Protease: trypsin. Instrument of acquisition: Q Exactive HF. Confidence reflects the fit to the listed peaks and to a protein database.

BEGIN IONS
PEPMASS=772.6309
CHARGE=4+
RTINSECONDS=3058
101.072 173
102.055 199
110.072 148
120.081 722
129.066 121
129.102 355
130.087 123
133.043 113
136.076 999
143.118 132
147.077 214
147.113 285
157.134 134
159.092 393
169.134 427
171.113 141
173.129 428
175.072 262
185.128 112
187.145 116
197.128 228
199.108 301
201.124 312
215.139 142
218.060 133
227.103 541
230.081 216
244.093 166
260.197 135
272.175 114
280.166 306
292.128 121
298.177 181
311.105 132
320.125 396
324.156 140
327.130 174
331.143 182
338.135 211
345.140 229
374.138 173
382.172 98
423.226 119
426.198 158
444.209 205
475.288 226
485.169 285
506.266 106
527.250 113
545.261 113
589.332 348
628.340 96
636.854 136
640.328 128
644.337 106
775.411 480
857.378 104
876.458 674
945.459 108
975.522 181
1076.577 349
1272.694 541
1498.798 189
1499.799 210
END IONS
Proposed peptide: SSSTVTLGC[Carbamidomethyl]LVSSYM[Oxidation]PEPVTVTWNSGALK
Confidence in the match: 90%
Molecular formula: C134H215N33O46S2; Intensity explained: 84%; Precursor neutral mass: 3086.494 Da
Marked peaks: 147.11 [y1+ +K]; 260.20 [y2+ +L]; 475.29 [y5+ +SGA]; 589.33 [y6+ +N]; 775.41 [y7+ +W]; 876.46 [y8+ +T]; 975.52 [y9+ +V]; 1076.58 [y10+ +T]; 1272.69 [y12+ +PV]; 636.85 [y12++]; 1498.80 [y14+ +PE]; 175.07 [b2+ +SS]; 129.10 [y1-H2O+]; 130.09 [y1-NH3+]; 628.34 [y12-NH3++]; 244.09 [b3-H2O+]; 345.14 [b4-H2O+]; 444.21 [b5-H2O+]; 545.26 [b6-H2O+]; 147.08 [a2+]; 101.07 [GA-CO internal]; 129.07 [GA internal]; 143.12 [LG-CO internal]; 157.13 [AL-CO internal]; 169.13 [PV-CO internal]; 171.11 [LG internal]; 173.13 [TV-CO internal]; 185.13 [AL internal]; 187.15 [TL-CO internal]; 197.13 [PV internal]; 199.11 [PE-CO internal]; 201.12 [TV internal]; 215.14 [TL internal]; 218.06 [GC[Carbamidomethyl] internal]; 227.10 [PE internal]; 280.17 [PVT-H2O internal]; 298.18 [PVT internal]; 311.11 [YM[Oxidation] internal]; 320.13 [SSY-H2O internal]; 324.16 [PEP internal]; 331.14 [LGC[Carbamidomethyl] internal]; 338.14 [SSY internal]; 374.14 [M[Oxidation]PE internal]; 423.23 [PEPV internal]; 485.17 [SSYM[Oxidation] internal]; 102.06 [E immonium]; 133.04 [C(cam) immonium]; 136.08 [Y immonium]; 159.09 [W immonium]; 1499.80 [y14+ iso1]